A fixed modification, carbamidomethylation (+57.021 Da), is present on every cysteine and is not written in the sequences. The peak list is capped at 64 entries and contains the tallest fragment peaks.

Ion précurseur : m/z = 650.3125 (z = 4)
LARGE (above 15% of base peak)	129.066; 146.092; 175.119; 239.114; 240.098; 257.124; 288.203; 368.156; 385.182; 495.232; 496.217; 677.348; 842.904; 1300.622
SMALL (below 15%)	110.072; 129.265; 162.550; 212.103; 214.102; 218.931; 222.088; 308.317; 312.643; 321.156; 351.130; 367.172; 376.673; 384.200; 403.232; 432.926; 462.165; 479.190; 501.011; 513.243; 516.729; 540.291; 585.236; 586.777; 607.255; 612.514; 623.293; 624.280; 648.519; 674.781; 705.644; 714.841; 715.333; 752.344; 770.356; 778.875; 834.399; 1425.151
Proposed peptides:
#1 QQQQQQQQQQQQQQQHHDLR (90%)
Intensity explained: 73% | Observed mass: 2597.221 Da
Peak annotations: 288.203 (y2); 240.098 (b2-17); 257.124 (b2); 368.156 (b3-17); 239.114 (b2-18); 385.182 (b3); 1300.622 (y10-17); 496.217 (b4-17); 677.348 (y5); 175.119 (y1); 495.232 (b4-18); 842.904 (y13-17^2+); 513.243 (b4); 714.841 (y11-17^2+); 367.172 (b3-18); 540.291 (y4); 778.875 (y12-17^2+); 110.072 (imm H); 586.777 (y9-17^2+); 624.280 (b5-17); 403.232 (y3); 623.293 (b5-18)

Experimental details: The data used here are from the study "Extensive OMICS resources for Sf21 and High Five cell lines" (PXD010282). The study's record names Spodoptera frugiperda and Trichoplusia ni. Conditions of this sample: strain: Sf21; material: cells; extract: tryptic peptides, high pH reversed-phase prefractionated; method: MaxQuant Andromeda peak list, HCD FTMS. The digest was prepared with trypsin. These are deconvoluted peaks, so an ion of higher charge, the precursor included, can appear at its 1+ m/z.